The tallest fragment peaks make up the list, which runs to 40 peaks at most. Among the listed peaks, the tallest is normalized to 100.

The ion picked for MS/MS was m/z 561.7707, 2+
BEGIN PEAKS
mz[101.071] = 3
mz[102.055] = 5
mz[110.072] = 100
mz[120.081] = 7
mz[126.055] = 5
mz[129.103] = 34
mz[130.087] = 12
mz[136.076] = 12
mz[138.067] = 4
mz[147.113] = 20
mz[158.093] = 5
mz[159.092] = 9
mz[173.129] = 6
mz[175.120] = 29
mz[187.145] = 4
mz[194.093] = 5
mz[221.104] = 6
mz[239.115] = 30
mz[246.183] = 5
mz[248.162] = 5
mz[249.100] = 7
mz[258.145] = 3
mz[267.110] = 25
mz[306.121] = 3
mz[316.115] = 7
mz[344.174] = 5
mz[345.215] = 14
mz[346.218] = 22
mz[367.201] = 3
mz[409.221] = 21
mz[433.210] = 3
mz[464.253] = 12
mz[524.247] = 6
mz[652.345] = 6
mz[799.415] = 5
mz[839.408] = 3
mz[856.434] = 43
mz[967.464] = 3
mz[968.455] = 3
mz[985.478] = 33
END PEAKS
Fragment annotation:
* 102.055 = imm. E
* 110.072 = imm. H
* 120.081 = imm. F
* 136.076 = imm. Y
* 158.093 = y1-NH3
* 175.120 = y1
* 239.115 = a2
* 249.100 = b2-H2O
* 267.110 = b2
* 306.121 = b3-H2O
* 409.221 = y3
* 524.247 = y4
* 652.345 = y5
* 799.415 = y6
* 839.408 = y7-NH3
* 856.434 = y7
* 967.464 = y8-H2O
* 968.455 = y8-NH3
* 985.478 = y8
Proposed sequence: HEGFKDAYR (prob. 99%)
Monoisotopic mass: 1121.5254 Da
Error: +1.3 ppm
Matched intensity: 65%
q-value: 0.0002
Neutral mass: 1121.527 Da
Stretches of unproven order: A7-Y8

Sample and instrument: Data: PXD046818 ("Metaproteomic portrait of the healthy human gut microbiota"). Fecal samples from existing datasets; LC-MS/MS data-dependent label-free acquisition on Orbitrap instruments, no subcellular or offline peptide fractionation; preparation per original studies. Conditions of this sample: organism: human gut metagenome; material: feces; clinical group: healthy. Proteolysis was carried out with trypsin. Precursors were fragmented using HCD; instrument: orbitrap.